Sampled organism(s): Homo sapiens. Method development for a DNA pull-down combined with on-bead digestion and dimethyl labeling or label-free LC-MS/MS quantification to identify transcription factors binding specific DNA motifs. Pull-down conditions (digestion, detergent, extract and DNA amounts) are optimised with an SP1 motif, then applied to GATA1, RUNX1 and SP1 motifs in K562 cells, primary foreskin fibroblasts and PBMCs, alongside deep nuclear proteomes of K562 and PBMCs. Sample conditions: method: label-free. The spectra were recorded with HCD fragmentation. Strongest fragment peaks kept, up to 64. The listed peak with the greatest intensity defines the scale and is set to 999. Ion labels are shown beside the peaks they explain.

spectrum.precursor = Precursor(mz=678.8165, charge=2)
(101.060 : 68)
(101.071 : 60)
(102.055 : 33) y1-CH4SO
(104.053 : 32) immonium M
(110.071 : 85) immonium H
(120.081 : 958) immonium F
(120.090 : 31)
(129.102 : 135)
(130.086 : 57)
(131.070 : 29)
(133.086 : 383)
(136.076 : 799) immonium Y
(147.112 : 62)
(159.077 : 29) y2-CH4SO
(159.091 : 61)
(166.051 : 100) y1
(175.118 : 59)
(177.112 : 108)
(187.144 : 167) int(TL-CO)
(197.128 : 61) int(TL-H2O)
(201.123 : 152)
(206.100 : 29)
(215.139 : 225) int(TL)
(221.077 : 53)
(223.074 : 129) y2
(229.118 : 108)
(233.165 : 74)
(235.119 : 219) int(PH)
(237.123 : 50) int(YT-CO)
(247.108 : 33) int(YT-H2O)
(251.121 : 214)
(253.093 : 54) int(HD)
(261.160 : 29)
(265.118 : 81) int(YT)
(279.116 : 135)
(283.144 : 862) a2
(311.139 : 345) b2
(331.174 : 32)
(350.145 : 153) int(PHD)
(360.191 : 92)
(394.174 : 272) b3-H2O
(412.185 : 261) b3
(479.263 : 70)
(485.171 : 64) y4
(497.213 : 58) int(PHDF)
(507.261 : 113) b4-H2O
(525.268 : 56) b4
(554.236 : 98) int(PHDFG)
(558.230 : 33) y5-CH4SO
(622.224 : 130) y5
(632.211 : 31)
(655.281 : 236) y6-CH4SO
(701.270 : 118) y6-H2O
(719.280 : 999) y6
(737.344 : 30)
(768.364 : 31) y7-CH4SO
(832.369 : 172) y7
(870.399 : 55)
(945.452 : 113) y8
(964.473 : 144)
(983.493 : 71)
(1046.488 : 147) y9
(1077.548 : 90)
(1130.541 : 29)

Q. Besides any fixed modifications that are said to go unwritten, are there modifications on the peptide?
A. The answer is yes: oxidation on M11.

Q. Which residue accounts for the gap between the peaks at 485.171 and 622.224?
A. gap=137.053; residue=histidine (H); residue mass=137.059

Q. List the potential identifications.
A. FYTLIPHDFGM(+15.99) (99%)